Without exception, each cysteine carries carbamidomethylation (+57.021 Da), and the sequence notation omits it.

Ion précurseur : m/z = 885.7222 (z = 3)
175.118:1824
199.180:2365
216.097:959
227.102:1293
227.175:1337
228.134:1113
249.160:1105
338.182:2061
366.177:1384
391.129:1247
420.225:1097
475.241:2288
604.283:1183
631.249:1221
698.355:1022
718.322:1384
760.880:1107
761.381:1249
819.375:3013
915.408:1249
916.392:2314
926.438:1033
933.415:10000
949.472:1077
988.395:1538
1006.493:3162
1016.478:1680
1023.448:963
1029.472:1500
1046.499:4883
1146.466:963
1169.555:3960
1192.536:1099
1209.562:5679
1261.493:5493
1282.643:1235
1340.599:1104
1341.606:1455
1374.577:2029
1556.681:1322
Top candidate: ILNEM(ox)M(ox)TYADTMYINTNEHYR, high
Molecular formula: C113H171N29O39S3; Calculated mass: 2654.1451 Da; Precursor error: -0.1 ppm; Matched intensity: 60%; Bonds covered: 12 of 20; Protein match: Xaa-Pro aminopeptidase (Fjoh_0688, A5FM47); Precursor neutral mass: 2654.145 Da; Stretches of unproven order: N3-A9, D10-T11
Marked peaks:
m/z 175.118: y1
m/z 199.180: a2
m/z 216.097: NT internal
m/z 227.175: b2
m/z 228.134: LN internal
m/z 338.182: y2
m/z 391.129: NEM(ox) internal
m/z 475.241: y3
m/z 604.283: y4
m/z 718.322: y5
m/z 819.375: y6
m/z 915.408: y7-H2O
m/z 916.392: y7-NH3
m/z 933.415: y7
m/z 1029.472: y8-NH3
m/z 1046.499: y8
m/z 1192.536: y9-NH3
m/z 1209.562: y9
m/z 1340.599: y10
m/z 1341.606: y10 M+1
m/z 1556.681: y12

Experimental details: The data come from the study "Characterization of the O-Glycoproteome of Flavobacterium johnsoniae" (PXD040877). In terms of species, the sample is from Flavobacterium johnsoniae UW101. Sample conditions: strain: UW101; extract: SDS-PAGE gel bands, trypsin digest. Protein digestion was performed with trypsin. MS/MS acquired on Orbitrap Fusion Lumos.